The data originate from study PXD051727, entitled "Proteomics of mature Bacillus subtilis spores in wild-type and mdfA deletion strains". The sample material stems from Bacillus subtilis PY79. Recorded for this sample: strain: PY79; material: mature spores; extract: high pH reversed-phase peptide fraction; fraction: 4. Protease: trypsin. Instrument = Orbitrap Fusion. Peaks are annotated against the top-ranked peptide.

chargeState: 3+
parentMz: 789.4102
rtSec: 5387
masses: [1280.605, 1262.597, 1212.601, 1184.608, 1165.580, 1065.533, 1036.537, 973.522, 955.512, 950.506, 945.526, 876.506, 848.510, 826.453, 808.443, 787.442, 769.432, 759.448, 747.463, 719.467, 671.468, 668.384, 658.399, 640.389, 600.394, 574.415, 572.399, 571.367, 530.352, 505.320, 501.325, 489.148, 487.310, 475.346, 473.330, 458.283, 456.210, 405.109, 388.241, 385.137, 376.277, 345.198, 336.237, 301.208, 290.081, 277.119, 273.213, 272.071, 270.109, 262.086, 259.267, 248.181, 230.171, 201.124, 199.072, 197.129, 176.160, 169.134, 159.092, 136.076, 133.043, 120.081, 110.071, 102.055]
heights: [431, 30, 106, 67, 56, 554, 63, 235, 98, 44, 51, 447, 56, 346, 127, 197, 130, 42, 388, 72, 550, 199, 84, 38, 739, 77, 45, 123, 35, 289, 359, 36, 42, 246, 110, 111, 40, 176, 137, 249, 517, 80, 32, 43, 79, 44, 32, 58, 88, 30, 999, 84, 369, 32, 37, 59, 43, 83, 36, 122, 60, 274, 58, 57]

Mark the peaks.
y1	376.28
y2	505.32
y3	668.38
y4	769.43
y5	826.45
y6	973.52
b1	301.21
b2	388.24
b3	501.33
b4	600.39
b5	747.46
b6	876.51
b7	1036.54
b8	1165.58
b9	1280.61
y2-H2O	487.31
y5-H2O	808.44
y6-H2O	955.51
y8-NH3	1184.61
b9-H2O	1262.60
a1	273.21
a3	473.33
a4	572.40
a5	719.47
a6	848.51
int SI	201.12
int EC[Carbamidomethyl]-CO	262.09
int EC[Carbamidomethyl]-H2O	272.07
int FE	277.12
int EC[Carbamidomethyl]	290.08
int C[Carbamidomethyl]ED	405.11
imm E	102.06
imm F	120.08
imm C(cam)	133.04
imm Y	136.08
cleaved tag	230.17

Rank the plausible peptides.
#1 [TMT6plex]-ASIVFEC[Carbamidomethyl]EDIFGTYEK[TMT6plex]: 0.90
Another precursor seems to contribute: [TMT6plex]-DLLSEYDFPGDDVPVVK[TMT6plex] (3+, m/z 789.42): b2 458.28, y2 475.35, b3 571.37, y3 574.42, b4 658.40, y4 671.47, b5 787.44, b6 950.51, b7 1065.53, b8 1212.60